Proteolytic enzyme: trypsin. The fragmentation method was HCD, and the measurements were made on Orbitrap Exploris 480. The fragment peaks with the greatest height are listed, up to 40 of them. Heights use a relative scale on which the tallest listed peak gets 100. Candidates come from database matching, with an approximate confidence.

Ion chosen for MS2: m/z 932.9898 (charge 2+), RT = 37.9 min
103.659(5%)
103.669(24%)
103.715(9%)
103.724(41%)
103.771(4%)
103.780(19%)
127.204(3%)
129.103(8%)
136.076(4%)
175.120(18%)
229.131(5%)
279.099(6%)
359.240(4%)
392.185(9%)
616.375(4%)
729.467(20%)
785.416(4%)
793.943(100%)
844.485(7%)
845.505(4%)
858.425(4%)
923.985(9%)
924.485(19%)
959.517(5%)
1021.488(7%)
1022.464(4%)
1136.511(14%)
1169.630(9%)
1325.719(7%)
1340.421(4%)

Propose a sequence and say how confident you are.
YDLMGVARDDLVASIAR
Confidence: 0.99

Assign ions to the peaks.
136.076 = Imm-Y | 175.120 = y1+ | 229.131 = y2-NH3+ | 279.099 = b2+ | 359.240 = y3+ | 392.185 = b3+ | 616.375 = y6+ | 729.467 = y7+ | 793.943 = y15++ | 844.485 = y8+ | 923.985 = precursor-H2O++ | 924.485 = precursor-NH3++ | 959.517 = y9+ | 1021.488 = b9+ | 1136.511 = b10+ | 1169.630 = y11-NH3+ | 1325.719 = y13-NH3+

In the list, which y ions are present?
y1, y3, y6, y7, y8, y9 and y15.

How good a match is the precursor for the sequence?
The calculated value is m/z 932.9829, and the resulting error is +7.4 ppm.

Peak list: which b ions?
b2, b3, b9 and b10.